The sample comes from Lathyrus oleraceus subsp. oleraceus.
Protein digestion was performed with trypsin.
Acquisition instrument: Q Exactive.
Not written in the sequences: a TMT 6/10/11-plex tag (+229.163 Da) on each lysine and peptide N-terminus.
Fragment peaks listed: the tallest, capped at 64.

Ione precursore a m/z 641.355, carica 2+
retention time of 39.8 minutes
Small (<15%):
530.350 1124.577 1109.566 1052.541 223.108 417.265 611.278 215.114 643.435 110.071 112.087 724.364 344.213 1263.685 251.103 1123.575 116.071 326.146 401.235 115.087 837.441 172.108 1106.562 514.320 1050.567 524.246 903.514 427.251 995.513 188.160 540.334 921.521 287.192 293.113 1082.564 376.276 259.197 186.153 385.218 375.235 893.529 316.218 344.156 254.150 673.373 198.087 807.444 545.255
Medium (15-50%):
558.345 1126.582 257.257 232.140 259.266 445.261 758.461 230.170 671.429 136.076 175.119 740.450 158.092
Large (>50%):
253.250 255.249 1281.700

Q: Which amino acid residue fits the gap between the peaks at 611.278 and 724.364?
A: gap=113.086; residue=leucine or isoleucine (L/I); residue mass=113.084

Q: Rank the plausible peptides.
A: GGTLISYEGR (99%)

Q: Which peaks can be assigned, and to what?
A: 1281.700: p, 558.345: b4, 232.140: y2, 445.261: b3, 758.461: b6, 230.170: whole tag, 671.429: b5, 136.076: imm. Y, 175.119: y1, 740.450: b6-H2O, 158.092: y1-NH3, 530.350: a4, 417.265: a3, 611.278: y5, 215.114: y2-NH3, 643.435: a5, 112.087: imm. R-NH3, 724.364: y6, 344.213: b2, 837.441: y7, 1050.567: b8, 524.246: y4, 903.514: b7-H2O, 427.251: b3-H2O, 995.513: y9, 540.334: b4-H2O, 921.521: b7, 287.192: b1, 259.197: a1, 893.529: a7, 316.218: a2, 344.156: y3-NH3

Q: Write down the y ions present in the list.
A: y1, y2, y4, y5, y6, y7 and y9.

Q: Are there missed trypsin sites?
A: There are none.